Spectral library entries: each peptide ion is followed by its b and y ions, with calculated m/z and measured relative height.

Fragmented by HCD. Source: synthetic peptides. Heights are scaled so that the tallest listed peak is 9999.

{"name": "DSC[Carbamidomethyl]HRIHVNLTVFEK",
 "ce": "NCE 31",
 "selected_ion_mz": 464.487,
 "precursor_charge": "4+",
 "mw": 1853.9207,
 "data": [[147.113,2683,"y1"],[203.066,173,"b2"],[212.116,248,"y3(2+)"],[261.650,181,"y4(2+)"],[276.155,1597,"y2"],[302.805,55,"b7(3+)"],[312.174,62,"y5(2+)"],[328.632,108,"b5(2+)"],[363.097,50,"b3"],[373.842,2035,"b9(3+)"],[385.174,48,"b6(2+)"],[411.537,177,"b10(3+)"],[423.224,4780,"y3"],[445.219,500,"b11(3+)"],[453.704,3369,"b7(2+)"],[498.284,125,"y12(3+)"],[500.156,60,"b4"],[503.238,1937,"b8(2+)"],[522.292,3696,"y4"],[543.801,67,"y9(2+)"],[551.628,233,"y13(3+)"],[560.259,9999,"b9(2+)"],[580.638,253,"y14(3+)"],[616.801,2719,"b10(2+)"],[623.340,1922,"y5"],[656.257,255,"b5"],[667.325,569,"b11(2+)"],[716.859,119,"b12(2+)"],[736.424,328,"y6"],[769.341,354,"b6"],[850.467,152,"y7"],[906.400,249,"b7"],[1005.468,59,"b8"]]}

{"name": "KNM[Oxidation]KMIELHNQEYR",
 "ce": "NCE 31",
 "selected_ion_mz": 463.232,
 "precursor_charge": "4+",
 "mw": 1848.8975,
 "data": [[175.119,2800,"y1"],[259.641,303,"b4(2+)"],[325.162,906,"b5(2+)"],[338.182,7616,"y2"],[355.167,749,"y5(2+)"],[381.200,671,"b9(3+)"],[390.181,1328,"b3"],[419.214,1454,"b10(3+)"],[423.696,6103,"y6(2+)"],[444.884,342,"y10(3+)"],[446.225,820,"b7(2+)"],[461.901,366,"b11(3+)"],[467.225,4321,"y3"],[480.238,5961,"y7(2+)"],[487.582,543,"y11(3+)"],[502.767,558,"b8(2+)"],[518.276,2424,"b4"],[536.594,989,"y12(3+)"],[544.760,5087,"y8(2+)"],[571.296,1941,"b9(2+)"],[574.608,2286,"y13(3+)"],[595.283,4499,"y4"],[601.302,9999,"y9(2+)"],[628.318,1044,"b10(2+)"],[649.316,570,"b5"],[666.822,3647,"y10(2+)"],[709.326,7270,"y5"],[730.869,1044,"y11(2+)"],[846.385,2315,"y6"],[959.469,910,"y7"],[1088.512,527,"y8"]]}

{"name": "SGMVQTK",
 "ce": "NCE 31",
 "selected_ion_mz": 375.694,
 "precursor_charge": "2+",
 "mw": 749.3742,
 "data": [[145.061,3479,"b2"],[147.113,5283,"y1"],[248.160,5624,"y2"],[276.101,1178,"b3"],[303.668,567,"y5(2+)"],[376.219,3217,"y3"],[475.287,9999,"y4"],[606.328,4277,"y5"],[663.349,5239,"y6"]]}

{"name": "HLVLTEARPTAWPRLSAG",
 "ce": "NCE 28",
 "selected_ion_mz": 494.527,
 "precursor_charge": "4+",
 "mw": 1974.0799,
 "data": [[147.076,414,"y2"],[251.150,3813,"b2"],[300.677,1020,"y6(2+)"],[350.219,1434,"b3"],[459.254,325,"b12(3+)"],[460.769,302,"b8(2+)"],[463.303,1033,"b4"],[503.294,389,"y5"],[543.639,284,"b14(3+)"],[559.819,1356,"b10(2+)"],[581.334,1235,"b15(3+)"],[595.338,5361,"b11(2+)"],[600.346,9999,"y6"],[610.344,1243,"b16(3+)"],[634.023,1277,"b17(3+)"],[641.854,532,"y12(2+)"],[688.378,491,"b12(2+)"],[693.393,188,"b6"],[706.376,875,"y13(2+)"],[756.900,360,"y14(2+)"],[786.426,419,"y7"],[857.463,238,"y8"]]}

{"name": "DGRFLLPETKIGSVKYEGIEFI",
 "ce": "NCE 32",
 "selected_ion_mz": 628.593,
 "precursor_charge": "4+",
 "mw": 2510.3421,
 "data": [[132.102,9999,"y1"],[279.170,6616,"y2"],[295.158,227,"b5(2+)"],[329.157,474,"b3"],[351.700,381,"b6(2+)"],[400.227,576,"b7(2+)"],[408.213,170,"y3"],[464.748,263,"b8(2+)"],[476.225,414,"b4"],[515.272,473,"b9(2+)"],[549.297,74,"y9(2+)"],[579.319,364,"b10(2+)"],[589.309,3169,"b5"],[602.337,215,"b16(3+)"],[635.861,2069,"b11(2+)"],[645.351,556,"b17(3+)"],[664.358,1577,"b18(3+)"],[664.372,1577,"b12(2+)"],[702.053,434,"b19(3+)"],[702.393,9760,"b6"],[707.888,226,"b13(2+)"],[745.067,1446,"b20(3+)"],[757.422,1149,"b14(2+)"],[794.090,423,"b21(3+)"],[799.446,183,"y21(3+)"],[799.446,183,"b7"],[821.470,1095,"b15(2+)"],[903.001,335,"b16(2+)"],[905.485,306,"y16(2+)"],[928.489,1832,"b8"],[967.523,367,"b17(2+)"],[996.033,627,"b18(2+)"],[1029.536,1248,"b9"],[1052.575,670,"b19(2+)"],[1117.097,616,"b20(2+)"],[1157.631,358,"b10"]]}

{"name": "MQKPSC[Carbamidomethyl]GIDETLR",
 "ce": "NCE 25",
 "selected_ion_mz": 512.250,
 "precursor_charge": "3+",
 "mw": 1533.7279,
 "data": [[175.119,471,"y1"],[259.650,27,"y4(2+)"],[260.106,2301,"b2"],[286.647,43,"b5(2+)"],[288.203,292,"y2"],[317.164,443,"y5(2+)"],[366.662,411,"b6(2+)"],[373.706,321,"y6(2+)"],[388.201,239,"b3"],[389.251,1373,"y3"],[395.173,906,"b7(2+)"],[402.217,86,"y7(2+)"],[451.715,818,"b8(2+)"],[482.232,321,"y8(2+)"],[509.228,721,"b9(2+)"],[518.293,2403,"y4"],[525.748,47,"y9(2+)"],[572.286,160,"b5"],[573.750,149,"b10(2+)"],[574.274,2092,"y10(2+)"],[624.273,55,"b11(2+)"],[633.320,9999,"y5"],[638.322,9447,"y11(2+)"],[702.351,3708,"y12(2+)"],[732.317,236,"b6"],[746.404,740,"y6"],[789.338,1861,"b7"],[803.426,1584,"y7"],[902.422,338,"b8"],[963.456,165,"y8"],[1017.449,84,"b9"],[1050.488,187,"y9"],[1146.492,27,"b10"],[1147.541,1182,"y10"]]}

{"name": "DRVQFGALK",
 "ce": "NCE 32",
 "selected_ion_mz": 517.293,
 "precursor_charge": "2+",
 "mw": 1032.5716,
 "data": [[147.113,7138,"y1"],[250.135,69,"b4(2+)"],[260.197,2810,"y2"],[272.135,487,"b2"],[323.669,182,"b5(2+)"],[331.234,475,"y3"],[352.180,1233,"b6(2+)"],[371.204,277,"b3"],[387.698,682,"b7(2+)"],[388.255,657,"y4"],[459.780,5463,"y8(2+)"],[499.262,1012,"b4"],[535.324,654,"y5"],[646.331,751,"b5"],[663.382,435,"y6"],[703.352,2661,"b6"],[762.451,712,"y7"],[774.389,9999,"b7"],[887.473,5829,"b8"]]}

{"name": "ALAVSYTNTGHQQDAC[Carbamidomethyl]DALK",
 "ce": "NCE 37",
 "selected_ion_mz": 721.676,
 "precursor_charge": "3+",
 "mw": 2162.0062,
 "data": [[147.113,3913,"y1"],[185.128,9999,"b2"],[256.166,5356,"b3"],[260.197,1546,"y2"],[331.234,1346,"y3"],[446.261,504,"y4"],[593.269,622,"y10(2+)"],[606.292,401,"y5"],[677.329,1201,"y6"],[779.849,396,"y14(2+)"],[792.356,945,"y7"],[904.897,429,"y16(2+)"],[920.414,773,"y8"],[952.416,410,"b18(2+)"],[1048.473,802,"y9"],[1185.532,723,"y10"],[1242.553,640,"y11"]]}

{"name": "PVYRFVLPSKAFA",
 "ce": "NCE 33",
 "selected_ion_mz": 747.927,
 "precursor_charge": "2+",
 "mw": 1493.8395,
 "data": [[197.128,745,"b2"],[237.123,849,"y2"],[308.160,301,"y3"],[381.719,633,"b6(2+)"],[436.255,633,"y4"],[438.261,926,"b7(2+)"],[486.787,994,"b8(2+)"],[516.293,679,"b4"],[523.287,272,"y5"],[530.303,465,"b9(2+)"],[594.350,814,"b10(2+)"],[620.340,1373,"y6"],[629.869,7880,"b11(2+)"],[663.361,378,"b5"],[703.403,1274,"b12(2+)"],[762.430,2387,"b6"],[875.514,9999,"b7"],[1059.599,2800,"b9"],[1187.693,1266,"b10"]]}

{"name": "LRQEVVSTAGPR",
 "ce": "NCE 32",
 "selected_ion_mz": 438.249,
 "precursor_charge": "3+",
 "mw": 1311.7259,
 "data": [[175.119,675,"y1"],[199.629,82,"b3(2+)"],[200.619,85,"y4(2+)"],[251.143,217,"y5(2+)"],[264.150,1196,"b4(2+)"],[270.192,464,"b2"],[272.172,505,"y2"],[313.685,669,"b5(2+)"],[329.193,3327,"y3"],[344.193,61,"y7(2+)"],[363.219,125,"b6(2+)"],[398.251,640,"b3"],[400.230,4746,"y4"],[406.735,164,"b7(2+)"],[457.259,187,"b8(2+)"],[501.278,3064,"y5"],[527.294,9999,"b4"],[588.310,9154,"y6"],[626.362,9389,"b5"],[687.378,2021,"y7"],[725.430,1857,"b6"],[786.447,68,"y8"],[812.462,395,"b7"],[913.510,92,"b8"]]}

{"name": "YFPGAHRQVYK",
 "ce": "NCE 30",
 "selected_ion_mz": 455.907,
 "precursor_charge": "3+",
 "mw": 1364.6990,
 "data": [[147.113,1761,"y1"],[310.176,883,"y2"],[311.139,631,"b2"],[415.735,296,"y6(2+)"],[451.254,313,"y7(2+)"],[479.764,1402,"y8(2+)"],[528.291,9999,"y9(2+)"],[601.825,417,"y10(2+)"],[693.404,352,"y5"],[901.500,108,"y7"],[958.522,389,"y8"]]}

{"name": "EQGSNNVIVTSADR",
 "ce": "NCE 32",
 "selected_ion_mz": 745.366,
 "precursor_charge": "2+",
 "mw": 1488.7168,
 "data": [[175.119,2451,"y1"],[258.108,1161,"b2"],[290.146,426,"y2"],[315.130,449,"b3"],[361.183,781,"y3"],[448.215,2149,"y4"],[549.263,5434,"y5"],[648.331,7226,"y6"],[729.316,287,"b7"],[761.415,9999,"y7"],[860.484,2712,"y8"],[974.527,2556,"y9"],[1088.569,1387,"y10"],[1175.601,1135,"y11"],[1232.623,4087,"y12"]]}